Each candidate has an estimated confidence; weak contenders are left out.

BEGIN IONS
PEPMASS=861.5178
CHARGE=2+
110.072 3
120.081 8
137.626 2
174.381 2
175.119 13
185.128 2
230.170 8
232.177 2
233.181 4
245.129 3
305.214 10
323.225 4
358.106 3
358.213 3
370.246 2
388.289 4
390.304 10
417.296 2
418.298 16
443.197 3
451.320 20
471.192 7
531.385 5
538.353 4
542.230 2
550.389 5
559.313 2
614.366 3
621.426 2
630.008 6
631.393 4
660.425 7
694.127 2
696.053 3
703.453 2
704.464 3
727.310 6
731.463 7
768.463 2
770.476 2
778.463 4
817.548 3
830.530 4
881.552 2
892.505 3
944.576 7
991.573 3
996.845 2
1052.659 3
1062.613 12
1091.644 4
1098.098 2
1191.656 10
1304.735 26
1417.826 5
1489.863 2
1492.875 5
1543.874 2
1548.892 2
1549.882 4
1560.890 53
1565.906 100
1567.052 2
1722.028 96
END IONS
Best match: [+304.2071]-ILQ[+0.9840]AVNFPFLVR, probability 99%
Mods: a TMTpro tag on the N-terminus and deamidation on Q3
Molecular formula: C77[13C]7H133N17[15N]2O19
Share of listed intensity explained: 46%
Bond coverage: 8 of 11
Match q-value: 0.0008
Measured neutral mass: 1721.021 Da
Residues the ladder does not order: P8-V11
Peaks accounted for: y1 175.12 | y5 631.39 | y6 778.46 | y7 892.51 | y8 991.57 | y9 1062.61 | y10 1191.66 | y11 1304.74 | b1 418.30 | b2 531.39 | b3 660.43 | b4 731.46 | b5 830.53 | b6 944.58 | b7 1091.64 | y3-NH3 370.25 | y5-NH3 614.37 | a1 390.30 | p 1722.03 | PFL internal 358.21 | immonium F 120.08 | intact tag 305.21

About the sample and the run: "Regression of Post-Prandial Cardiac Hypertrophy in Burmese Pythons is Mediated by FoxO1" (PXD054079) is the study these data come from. Organism of origin: Python bivittatus. Cleaved with trypsin. The mass spectrometer was Q Exactive HF-X. These are deconvoluted peaks, so an ion of higher charge, the precursor included, can appear at its 1+ m/z.